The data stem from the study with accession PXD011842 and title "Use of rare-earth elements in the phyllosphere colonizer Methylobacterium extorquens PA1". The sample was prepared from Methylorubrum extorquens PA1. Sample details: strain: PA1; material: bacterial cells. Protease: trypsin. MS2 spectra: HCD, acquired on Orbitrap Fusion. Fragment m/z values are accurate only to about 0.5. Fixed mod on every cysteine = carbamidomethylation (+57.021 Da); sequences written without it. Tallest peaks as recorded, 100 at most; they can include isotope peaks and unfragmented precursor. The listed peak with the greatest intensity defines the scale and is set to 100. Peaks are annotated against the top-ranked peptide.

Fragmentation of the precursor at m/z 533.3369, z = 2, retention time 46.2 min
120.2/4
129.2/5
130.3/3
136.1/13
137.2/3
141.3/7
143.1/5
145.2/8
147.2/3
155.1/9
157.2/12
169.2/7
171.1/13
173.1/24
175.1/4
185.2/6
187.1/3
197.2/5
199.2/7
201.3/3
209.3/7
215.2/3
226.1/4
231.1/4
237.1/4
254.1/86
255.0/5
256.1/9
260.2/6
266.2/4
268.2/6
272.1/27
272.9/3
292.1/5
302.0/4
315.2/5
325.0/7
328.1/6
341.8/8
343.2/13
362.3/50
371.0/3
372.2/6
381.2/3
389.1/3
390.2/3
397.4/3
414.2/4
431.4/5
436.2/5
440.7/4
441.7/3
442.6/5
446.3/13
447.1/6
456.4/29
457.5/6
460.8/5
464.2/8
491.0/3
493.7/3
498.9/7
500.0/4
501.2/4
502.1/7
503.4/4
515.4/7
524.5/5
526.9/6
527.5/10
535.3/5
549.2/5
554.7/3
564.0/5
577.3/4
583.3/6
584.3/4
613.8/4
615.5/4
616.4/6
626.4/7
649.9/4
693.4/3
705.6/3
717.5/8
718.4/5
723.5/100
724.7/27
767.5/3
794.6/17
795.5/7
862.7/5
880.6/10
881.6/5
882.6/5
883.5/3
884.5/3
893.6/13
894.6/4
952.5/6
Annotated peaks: 147.2 -> y1 +K | 260.2 -> y2 +I | 456.4 -> y4 +PV | 527.5 -> y5 +A | 626.4 -> y6 +V | 723.5 -> y7 +P | 362.3 -> y7(2+) | 794.6 -> y8 +A | 893.6 -> y9 +V | 173.1 -> b2 +AT | 272.1 -> b3 +V | 343.2 -> b4 +A | 155.1 -> b2-18 | 254.1 -> b3-18 | 145.2 -> a2 | 457.5 -> y4 iso1 | 724.7 -> y7 iso1 | 795.5 -> y8 iso1 | 894.6 -> y9 iso1
Proposed sequence: ATVAPVAPVIK - high, 99%
Modified residues: none | Molecular formula: C50H88N12O13 | Precursor error: -0.1 ppm | Bond coverage: 8 of 10 | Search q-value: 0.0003 | Order not fixed by the main ion series: A1-T2, P8-V9